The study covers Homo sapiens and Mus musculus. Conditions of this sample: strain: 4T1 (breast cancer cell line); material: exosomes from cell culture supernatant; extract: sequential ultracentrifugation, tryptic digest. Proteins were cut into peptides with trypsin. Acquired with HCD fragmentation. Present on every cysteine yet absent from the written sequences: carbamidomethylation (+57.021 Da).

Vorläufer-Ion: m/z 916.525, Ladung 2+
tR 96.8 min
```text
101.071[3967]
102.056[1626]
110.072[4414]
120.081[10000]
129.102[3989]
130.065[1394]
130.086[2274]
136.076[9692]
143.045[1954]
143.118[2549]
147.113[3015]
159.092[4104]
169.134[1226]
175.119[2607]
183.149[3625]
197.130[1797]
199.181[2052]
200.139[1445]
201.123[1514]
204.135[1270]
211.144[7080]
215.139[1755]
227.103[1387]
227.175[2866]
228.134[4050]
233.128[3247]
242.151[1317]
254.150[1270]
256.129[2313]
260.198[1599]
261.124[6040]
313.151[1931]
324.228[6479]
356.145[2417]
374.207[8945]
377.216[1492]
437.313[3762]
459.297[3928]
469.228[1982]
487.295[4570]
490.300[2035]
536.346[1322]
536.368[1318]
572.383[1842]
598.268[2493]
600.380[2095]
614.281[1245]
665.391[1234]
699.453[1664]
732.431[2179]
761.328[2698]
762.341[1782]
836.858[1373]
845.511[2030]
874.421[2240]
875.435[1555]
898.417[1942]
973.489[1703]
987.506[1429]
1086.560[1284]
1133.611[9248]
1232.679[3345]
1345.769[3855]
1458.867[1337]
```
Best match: YPLIIVPEEIEYLLK
How sure: 0.99
PTMs: none
Molecular formula: C90H142N16O24
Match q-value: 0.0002
Residues whose order the peaks leave open: Y1-P2, P7-I10, Y12-L13
What each peak is:
```text
101.071[3967] none
102.056[1626] imm(E)
110.072[4414] none
120.081[10000] none
129.102[3989] y1-18
130.065[1394] none
130.086[2274] y1-17
136.076[9692] imm(Y)
143.045[1954] none
143.118[2549] none
147.113[3015] y1
159.092[4104] none
169.134[1226] none
175.119[2607] none
183.149[3625] none
197.130[1797] none
199.181[2052] none
200.139[1445] none
201.123[1514] none
204.135[1270] none
211.144[7080] none
215.139[1755] none
227.103[1387] none
227.175[2866] none
228.134[4050] none
233.128[3247] a2
242.151[1317] none
254.150[1270] none
256.129[2313] none
260.198[1599] y2
261.124[6040] b2
313.151[1931] none
324.228[6479] int. PLI
356.145[2417] int. PEE
374.207[8945] b3
377.216[1492] none
437.313[3762] int. PLII
459.297[3928] a4
469.228[1982] int. PEEI
487.295[4570] b4
490.300[2035] none
536.346[1322] y4
536.368[1318] none
572.383[1842] a5
598.268[2493] none
600.380[2095] b5
614.281[1245] none
665.391[1234] y5
699.453[1664] b6
732.431[2179] none
761.328[2698] none
762.341[1782] none
836.858[1373] none
845.511[2030] none
874.421[2240] none
875.435[1555] none
898.417[1942] none
973.489[1703] none
987.506[1429] none
1086.560[1284] none
1133.611[9248] y9
1232.679[3345] y10
1345.769[3855] y11
1458.867[1337] y12
```